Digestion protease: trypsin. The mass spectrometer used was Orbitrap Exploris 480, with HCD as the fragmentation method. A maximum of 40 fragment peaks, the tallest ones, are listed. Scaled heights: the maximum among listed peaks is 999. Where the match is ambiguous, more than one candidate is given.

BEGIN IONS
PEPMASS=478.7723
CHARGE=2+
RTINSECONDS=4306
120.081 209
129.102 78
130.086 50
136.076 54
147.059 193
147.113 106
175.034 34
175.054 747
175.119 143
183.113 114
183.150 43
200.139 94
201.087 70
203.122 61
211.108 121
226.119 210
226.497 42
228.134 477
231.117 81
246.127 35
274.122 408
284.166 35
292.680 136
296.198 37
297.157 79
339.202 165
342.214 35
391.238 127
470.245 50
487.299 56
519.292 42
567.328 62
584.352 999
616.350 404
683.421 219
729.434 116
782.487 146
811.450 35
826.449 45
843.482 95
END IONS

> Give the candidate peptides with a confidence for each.
(+43.01)-MVVPQALR
Estimated probability: 90%

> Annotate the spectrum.
y1 at 175.119, y4 at 487.299, y5 at 584.352, y5(2+) at 292.680, y6 at 683.421, y6(2+) at 342.214, y7 at 782.487, b1 at 175.054, b2 at 274.122, b4 at 470.245, y5-NH3 at 567.328, y5-NH3(2+) at 284.166, a1 at 147.059, a2 at 246.127, int. PQ at 226.119, int. VVP at 296.198, int. PQA at 297.157

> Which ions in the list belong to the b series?
b1, b2 and b4.

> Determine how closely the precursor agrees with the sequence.
Calc. m/z 478.7709, error +2.8 ppm.